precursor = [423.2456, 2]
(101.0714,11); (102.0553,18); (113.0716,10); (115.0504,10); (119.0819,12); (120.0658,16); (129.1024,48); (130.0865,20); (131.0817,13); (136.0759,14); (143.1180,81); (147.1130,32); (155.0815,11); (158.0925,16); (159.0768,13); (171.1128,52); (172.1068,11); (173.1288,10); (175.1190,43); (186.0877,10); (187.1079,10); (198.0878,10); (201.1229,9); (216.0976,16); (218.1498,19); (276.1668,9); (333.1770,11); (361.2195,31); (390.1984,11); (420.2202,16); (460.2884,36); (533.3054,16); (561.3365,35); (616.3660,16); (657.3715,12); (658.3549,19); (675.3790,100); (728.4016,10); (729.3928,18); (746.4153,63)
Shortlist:
1. VANTVSVR, near certain
Modified residues: none
Molecular formula: C35H64N12O12
Theoretical neutral mass: 844.4767 Da
From protein: Uncharacterized protein (D9Q98_006435, A0A9D4TKD1)
Location: 77-84
Organism: Chlorella vulgaris
Observed mass: 844.477 Da
Order not fixed by the main ion series: S6-V7
Annotation: {"175.1190": "y(1)", "361.2195": "y(3)", "460.2884": "y(4)", "561.3365": "y(5)", "675.3790": "y(6)", "746.4153": "y(7)", "171.1128": "b(2)", "158.0925": "y(1)-NH3", "657.3715": "y(6)-H2O", "658.3549": "y(6)-NH3", "728.4016": "y(7)-H2O", "729.3928": "y(7)-NH3", "143.1180": "a(2)", "173.1288": "TV-CO internal", "186.0877": "AN internal", "187.1079": "VS internal", "198.0878": "NT-H2O internal", "201.1229": "TV internal", "216.0976": "NT internal"}

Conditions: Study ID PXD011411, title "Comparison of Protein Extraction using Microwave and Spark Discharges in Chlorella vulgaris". organism=Chlorella vulgaris. Sample details: material: whole cells; treatment: spark discharge; extract: pellet; time: directly processed. Peptides were produced with trypsin as the protease. Precursors were fragmented using HCD; instrument: Q Exactive.